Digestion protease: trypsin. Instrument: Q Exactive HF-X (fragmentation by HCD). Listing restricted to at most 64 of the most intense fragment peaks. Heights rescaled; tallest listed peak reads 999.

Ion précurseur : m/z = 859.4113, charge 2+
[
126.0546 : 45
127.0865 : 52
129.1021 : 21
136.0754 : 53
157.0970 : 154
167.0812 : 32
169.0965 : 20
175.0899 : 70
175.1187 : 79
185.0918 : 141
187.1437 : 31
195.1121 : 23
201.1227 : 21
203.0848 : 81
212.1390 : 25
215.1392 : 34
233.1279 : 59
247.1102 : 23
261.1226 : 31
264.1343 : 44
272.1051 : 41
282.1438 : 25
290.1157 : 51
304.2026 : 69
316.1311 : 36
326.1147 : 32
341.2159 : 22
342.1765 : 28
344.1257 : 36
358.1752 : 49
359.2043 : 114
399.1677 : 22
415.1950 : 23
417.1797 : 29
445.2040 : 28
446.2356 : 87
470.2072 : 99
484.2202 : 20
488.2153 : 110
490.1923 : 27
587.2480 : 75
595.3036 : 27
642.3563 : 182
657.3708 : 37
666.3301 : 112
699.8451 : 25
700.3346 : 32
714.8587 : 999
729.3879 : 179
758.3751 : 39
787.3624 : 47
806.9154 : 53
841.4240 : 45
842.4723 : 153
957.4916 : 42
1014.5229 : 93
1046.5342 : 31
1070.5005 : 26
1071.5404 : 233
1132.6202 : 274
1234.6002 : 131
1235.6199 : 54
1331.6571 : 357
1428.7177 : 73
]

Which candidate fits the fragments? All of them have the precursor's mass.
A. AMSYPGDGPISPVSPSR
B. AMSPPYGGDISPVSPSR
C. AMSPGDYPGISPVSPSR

Which one? B, AMSPPYGGDISPVSPSR. For the b and y ions, the match counts are 11 for A, 18 for B and 13 for C.

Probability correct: 99%
Peaks accounted for:
mz,ion
175.1187,y(1)
359.2043,y(3)
446.2356,y(4)
642.3563,y(6)
729.3879,y(7)
842.4723,y(8)
957.4916,y(9)
1014.5229,y(10)
1071.5404,y(11)
1234.6002,y(12)
1331.6571,y(13)
666.3301,y(13)++
1428.7177,y(14)
714.8587,y(14)++
758.3751,y(15)++
203.0848,b(2)
290.1157,b(3)
484.2202,b(5)
342.1765,y(3)-NH3
272.1051,b(3)-H2O
175.0899,a(2)
157.0970,internal-SP-CO
167.0812,internal-SP-H2O
185.0918,internal-SP
195.1121,internal-PP
201.1227,internal-IS
233.1279,internal-PY-CO
261.1226,internal-PY
264.1343,internal-SPP-H2O
282.1438,internal-SPP
316.1311,internal-MSP
358.1752,internal-PPY
415.1950,internal-PPYG
445.2040,internal-SPPY
490.1923,internal-PYGGD
587.2480,internal-PPYGGD
136.0754,Imm-Y